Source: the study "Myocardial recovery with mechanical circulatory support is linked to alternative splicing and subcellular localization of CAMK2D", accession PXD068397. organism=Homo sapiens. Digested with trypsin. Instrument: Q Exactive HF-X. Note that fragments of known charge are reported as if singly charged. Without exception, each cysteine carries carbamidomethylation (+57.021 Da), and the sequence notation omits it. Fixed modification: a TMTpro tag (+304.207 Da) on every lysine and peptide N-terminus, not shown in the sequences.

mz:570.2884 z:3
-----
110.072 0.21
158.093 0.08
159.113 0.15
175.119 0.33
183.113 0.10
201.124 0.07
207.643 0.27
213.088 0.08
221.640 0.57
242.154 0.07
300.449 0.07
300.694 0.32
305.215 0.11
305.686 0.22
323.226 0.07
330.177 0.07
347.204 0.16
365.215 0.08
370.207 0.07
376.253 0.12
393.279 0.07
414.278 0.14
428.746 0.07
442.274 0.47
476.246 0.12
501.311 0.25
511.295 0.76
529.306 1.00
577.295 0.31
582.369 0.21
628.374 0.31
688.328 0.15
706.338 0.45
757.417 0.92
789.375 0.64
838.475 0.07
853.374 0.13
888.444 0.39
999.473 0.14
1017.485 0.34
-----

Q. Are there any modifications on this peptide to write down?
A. Affirmative: oxidation on M6.

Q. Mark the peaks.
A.
  175.12 y1
  347.20 y3
  476.25 y4
  577.30 y5
  706.34 y6
  853.37 y7
  442.27 b1
  221.64 b1(2+)
  529.31 b2
  628.37 b3
  757.42 b4
  428.75 b5(2+)
  158.09 y1-NH3
  330.18 y3-NH3
  688.33 y6-H2O
  789.38 y7-CH4SO
  888.44 y8-CH4SO
  1017.49 y9-CH4SO
  511.30 b2-H2O
  305.69 b3-H2O(2+)
  370.21 b4-H2O(2+)
  838.48 b5-H2O
  414.28 a1
  501.31 a2
  110.07 H immonium
  305.22 whole tag

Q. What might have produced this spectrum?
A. HSVEVM(+15.99)ETETAR, 99%

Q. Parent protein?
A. Titin (TTN, Q8WZ42), residues 13041 to 13052.

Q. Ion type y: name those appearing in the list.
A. y1, y3, y4, y5, y6 and y7.

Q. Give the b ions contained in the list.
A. b1, b2, b3, b4 and b5.

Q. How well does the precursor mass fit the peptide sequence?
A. Compared with the calculated m/z (570.2880), the error amounts to +0.7 ppm.